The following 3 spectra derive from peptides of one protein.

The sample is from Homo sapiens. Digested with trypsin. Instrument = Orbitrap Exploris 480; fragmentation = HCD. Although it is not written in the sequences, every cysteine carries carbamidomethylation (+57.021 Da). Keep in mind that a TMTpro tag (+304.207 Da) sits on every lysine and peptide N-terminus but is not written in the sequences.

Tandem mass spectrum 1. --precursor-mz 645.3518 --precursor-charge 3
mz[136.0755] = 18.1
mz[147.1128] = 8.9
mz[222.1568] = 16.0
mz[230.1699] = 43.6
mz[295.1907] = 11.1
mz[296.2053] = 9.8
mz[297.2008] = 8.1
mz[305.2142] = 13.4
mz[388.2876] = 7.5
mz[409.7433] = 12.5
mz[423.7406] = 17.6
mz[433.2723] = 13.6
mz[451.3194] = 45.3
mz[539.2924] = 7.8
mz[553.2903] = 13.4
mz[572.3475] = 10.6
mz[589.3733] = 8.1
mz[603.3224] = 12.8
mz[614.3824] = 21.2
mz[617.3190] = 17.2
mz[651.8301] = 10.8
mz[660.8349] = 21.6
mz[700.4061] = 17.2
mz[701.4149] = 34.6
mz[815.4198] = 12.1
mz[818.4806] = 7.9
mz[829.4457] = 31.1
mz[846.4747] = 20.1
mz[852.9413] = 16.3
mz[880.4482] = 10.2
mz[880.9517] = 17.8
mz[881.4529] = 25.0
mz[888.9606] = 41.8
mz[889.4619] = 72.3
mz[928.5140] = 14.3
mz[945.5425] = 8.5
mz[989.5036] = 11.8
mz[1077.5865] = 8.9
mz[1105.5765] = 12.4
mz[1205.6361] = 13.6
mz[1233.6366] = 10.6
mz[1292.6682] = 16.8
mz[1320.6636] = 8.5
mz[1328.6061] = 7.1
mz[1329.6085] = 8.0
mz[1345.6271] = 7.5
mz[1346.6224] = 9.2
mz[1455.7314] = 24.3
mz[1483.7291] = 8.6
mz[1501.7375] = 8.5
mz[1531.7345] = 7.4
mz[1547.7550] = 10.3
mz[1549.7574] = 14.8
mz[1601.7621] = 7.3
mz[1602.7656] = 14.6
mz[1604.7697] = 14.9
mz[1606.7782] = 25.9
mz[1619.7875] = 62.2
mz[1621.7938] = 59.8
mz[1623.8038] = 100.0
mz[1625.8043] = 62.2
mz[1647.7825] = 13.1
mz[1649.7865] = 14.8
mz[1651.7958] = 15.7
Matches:
1. QRQEVCQSYK (0.99)
Marked peaks: 451.3194: y(1)+ | 701.4149: y(3)+ | 829.4457: b(4)-NH3+ | 1455.7314: a(9)+ | 660.8349: b(8)++ | 614.3824: y(2)+ | 846.4747: b(4)+ | 136.0755: Y immonium | 423.7406: b(4)++ | 617.3190: b(7)++ | 700.4061: b(3)-NH3+ | 1292.6682: a(8)+ | 928.5140: b(5)-NH3+ | 1205.6361: a(7)+ | 433.2723: b(1)+ | 553.2903: b(6)++ | 305.2142: tag ion | 1105.5765: b(6)+ | 989.5036: y(5)+ | 295.1907: b(2)++ | 651.8301: b(8)-H2O++ | 572.3475: b(2)-NH3+ | 1233.6366: b(7)+ | 1483.7291: b(9)+ | 945.5425: b(5)+ | 1320.6636: b(8)+ | 589.3733: b(2)+ | 818.4806: a(4)+

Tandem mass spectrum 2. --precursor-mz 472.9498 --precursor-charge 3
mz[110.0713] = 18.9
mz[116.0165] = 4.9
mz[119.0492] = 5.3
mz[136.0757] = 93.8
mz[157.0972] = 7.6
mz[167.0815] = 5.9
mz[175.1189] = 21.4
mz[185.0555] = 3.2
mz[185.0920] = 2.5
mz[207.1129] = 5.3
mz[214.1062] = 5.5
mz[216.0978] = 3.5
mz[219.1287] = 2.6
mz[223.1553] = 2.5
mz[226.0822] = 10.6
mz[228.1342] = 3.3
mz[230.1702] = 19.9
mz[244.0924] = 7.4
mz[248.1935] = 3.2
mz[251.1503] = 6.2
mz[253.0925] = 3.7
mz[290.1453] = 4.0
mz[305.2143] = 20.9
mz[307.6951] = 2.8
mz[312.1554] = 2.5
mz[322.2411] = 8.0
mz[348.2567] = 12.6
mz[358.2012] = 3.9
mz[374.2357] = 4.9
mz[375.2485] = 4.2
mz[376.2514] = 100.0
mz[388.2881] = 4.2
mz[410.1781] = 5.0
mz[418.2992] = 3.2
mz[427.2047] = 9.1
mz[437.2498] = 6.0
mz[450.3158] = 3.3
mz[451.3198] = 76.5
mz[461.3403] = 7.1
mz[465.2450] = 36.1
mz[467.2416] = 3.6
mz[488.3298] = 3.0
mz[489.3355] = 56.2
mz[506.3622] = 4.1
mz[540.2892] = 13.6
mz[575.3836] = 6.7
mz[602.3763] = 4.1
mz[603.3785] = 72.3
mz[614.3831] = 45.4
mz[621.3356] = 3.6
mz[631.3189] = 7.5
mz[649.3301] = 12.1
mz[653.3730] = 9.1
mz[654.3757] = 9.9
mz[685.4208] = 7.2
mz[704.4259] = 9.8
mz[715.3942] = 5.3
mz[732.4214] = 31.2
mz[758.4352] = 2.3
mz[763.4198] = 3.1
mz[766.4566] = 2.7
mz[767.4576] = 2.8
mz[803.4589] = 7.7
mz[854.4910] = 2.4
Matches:
1. AINEAYK (0.99)
Marked peaks: 376.2514: b(1)+ | 136.0757: Y immonium | 451.3198: y(1)+ | 603.3785: b(3)+ | 489.3355: b(2)+ | 614.3831: y(2)+ | 732.4214: b(4)+ | 305.2143: tag ion | 348.2567: a(1)+ | 226.0822: int(NE-H2O) | 704.4259: a(4)+ | 803.4589: b(5)+ | 244.0924: int(NE) | 685.4208: y(3)+ | 461.3403: a(2)+ | 575.3836: a(3)+ | 715.3942: b(4)-NH3+ | 216.0978: int(NE-CO) | 228.1342: int(IN) | 307.6951: y(2)++
Another precursor seems to contribute: CPSIILHDR, 3+, precursor 472.26. Ions: 175.1189: y(1)+ | 290.1453: y(2)+ | 427.2047: y(3)+ | 540.2892: y(4)+ | 649.3301: b(3)+ | 653.3730: y(5)+ | 766.4566: y(6)+

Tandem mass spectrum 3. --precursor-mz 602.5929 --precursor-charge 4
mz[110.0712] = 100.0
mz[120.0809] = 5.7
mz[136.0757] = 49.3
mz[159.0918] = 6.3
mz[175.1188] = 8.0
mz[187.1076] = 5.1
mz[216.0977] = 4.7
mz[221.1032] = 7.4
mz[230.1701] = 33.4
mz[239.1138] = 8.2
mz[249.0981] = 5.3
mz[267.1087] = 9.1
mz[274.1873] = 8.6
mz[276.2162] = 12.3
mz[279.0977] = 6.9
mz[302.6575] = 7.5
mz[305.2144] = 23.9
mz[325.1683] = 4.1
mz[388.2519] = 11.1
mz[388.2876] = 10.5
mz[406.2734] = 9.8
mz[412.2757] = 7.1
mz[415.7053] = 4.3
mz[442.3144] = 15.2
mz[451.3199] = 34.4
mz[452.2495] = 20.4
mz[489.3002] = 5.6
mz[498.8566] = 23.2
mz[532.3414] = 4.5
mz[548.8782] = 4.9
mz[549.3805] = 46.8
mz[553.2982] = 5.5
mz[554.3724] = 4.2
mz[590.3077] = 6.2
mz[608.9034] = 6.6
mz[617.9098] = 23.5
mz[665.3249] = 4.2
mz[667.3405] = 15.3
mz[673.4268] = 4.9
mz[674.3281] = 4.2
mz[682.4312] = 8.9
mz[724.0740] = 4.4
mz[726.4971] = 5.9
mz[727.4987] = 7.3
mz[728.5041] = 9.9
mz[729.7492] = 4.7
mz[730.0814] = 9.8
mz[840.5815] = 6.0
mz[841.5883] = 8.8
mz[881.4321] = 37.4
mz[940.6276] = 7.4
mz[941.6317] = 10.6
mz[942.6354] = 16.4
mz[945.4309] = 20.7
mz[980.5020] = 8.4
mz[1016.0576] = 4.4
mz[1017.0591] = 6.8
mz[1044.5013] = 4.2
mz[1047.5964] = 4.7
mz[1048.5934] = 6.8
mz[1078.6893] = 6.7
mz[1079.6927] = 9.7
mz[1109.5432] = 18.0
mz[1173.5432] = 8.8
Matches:
1. M[+15.9949]TNYDVEHTIKK (0.99)
Marked peaks: 110.0712: H immonium | 136.0757: Y immonium | 549.3805: y(4)++ | 881.4321: b(5)-CH4SO+ | 451.3199: y(1)+ | 305.2144: tag ion | 617.9098: y(5)++ | 498.8566: y(3)++ | 945.4309: b(5)+ | 452.2495: b(1)+ | 1109.5432: b(7)-CH4SO+ | 667.3405: b(3)+ | 442.3144: y(2)++ | 267.1087: int(EH) | 682.4312: y(6)++ | 1173.5432: b(7)+ | 980.5020: b(6)-CH4SO+ | 239.1138: int(HT) | 221.1032: int(HT-H2O) | 412.2757: y(5)+++ | 279.0977: int(YD) | 608.9034: y(5)-H2O++ | 489.3002: b(2)-CH4SO+ | 553.2982: b(2)+ | 249.0981: int(EH-H2O) | 673.4268: y(6)-H2O++ | 216.0977: int(TN) | 1044.5013: b(6)+

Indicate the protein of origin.
Annexin A6 (ANXA6, P08133).

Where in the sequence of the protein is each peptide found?
QRQEVCQSYK (54-63), AINEAYK (472-478), MTNYDVEHTIKK (569-580).

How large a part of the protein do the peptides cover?
4% coverage, from 29 of 673 residues.